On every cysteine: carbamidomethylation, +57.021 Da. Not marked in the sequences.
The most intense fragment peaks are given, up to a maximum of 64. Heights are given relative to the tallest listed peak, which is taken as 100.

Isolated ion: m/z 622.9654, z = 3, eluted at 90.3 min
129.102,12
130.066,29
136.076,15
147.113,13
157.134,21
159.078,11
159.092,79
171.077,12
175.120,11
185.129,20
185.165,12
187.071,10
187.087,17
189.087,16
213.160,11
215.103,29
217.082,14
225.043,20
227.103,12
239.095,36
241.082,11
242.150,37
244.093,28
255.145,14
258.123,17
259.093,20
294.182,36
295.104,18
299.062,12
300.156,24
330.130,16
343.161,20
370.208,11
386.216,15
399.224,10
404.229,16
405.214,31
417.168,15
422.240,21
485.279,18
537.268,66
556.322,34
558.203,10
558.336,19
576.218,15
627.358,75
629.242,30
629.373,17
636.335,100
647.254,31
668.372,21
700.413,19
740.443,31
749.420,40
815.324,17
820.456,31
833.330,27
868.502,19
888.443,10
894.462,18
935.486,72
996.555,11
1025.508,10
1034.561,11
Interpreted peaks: 129.102 [y1-H2O] | 147.113 [y1] | 159.078 [int(DA-CO)] | 159.092 [immonium W] | 171.077 [b2-H2O] | 185.165 [int(IV-CO)] | 187.071 [int(DA)] | 189.087 [b2] | 213.160 [int(IV)] | 215.103 [int(VD)] | 217.082 [int(SE)] | 241.082 [int(EE-H2O)] | 244.093 [int(DQ)] | 258.123 [int(AW)] | 259.093 [int(EE)] | 294.182 [y2] | 300.156 [int(DAI)] | 330.130 [int(EEA)] | 343.161 [int(VDQ)] | 399.224 [int(VDAI)] | 404.229 [y3-H2O] | 405.214 [y3-NH3] | 422.240 [y3] | 537.268 [y4] | 558.203 [b5-H2O] | 576.218 [b5] | 629.242 [b6-H2O] | 636.335 [y5] | 647.254 [b6] | 749.420 [y6] | 815.324 [b7-H2O] | 820.456 [y7] | 833.330 [b7] | 935.486 [y8] | 1034.561 [y9]
Interpretation: TSEEEAWVDAIVDQFK
Est. probability: 99%
Next best: -
Monoisotopic mass: 1865.8683 Da | Intensity explained: 60% | Bonds covered: 12 of 15 | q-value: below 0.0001 | Precursor neutral mass: 1865.874 Da | Residues whose order the peaks leave open: T1-S2
Likely also present: ALIQQNPEMLAAVLQQLAAVNPR [z=4] - 175.120 [y1] | 185.129 [b2] | 386.216 [y3] | 556.322 [y5] | 627.358 [y6] | 668.372 [b6] | 740.443 [y7] | 868.502 [y8] | 996.555 [y9] | 1025.508 [b9]

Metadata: The runs appear to be proteomic (1 µg total) injections of what may be sand samples, possibly extracted with acetic acid. They fall into two groups (e1 and e2) with three runs each. Enzyme used for proteolysis: trypsin. Fragmentation mode: HCD.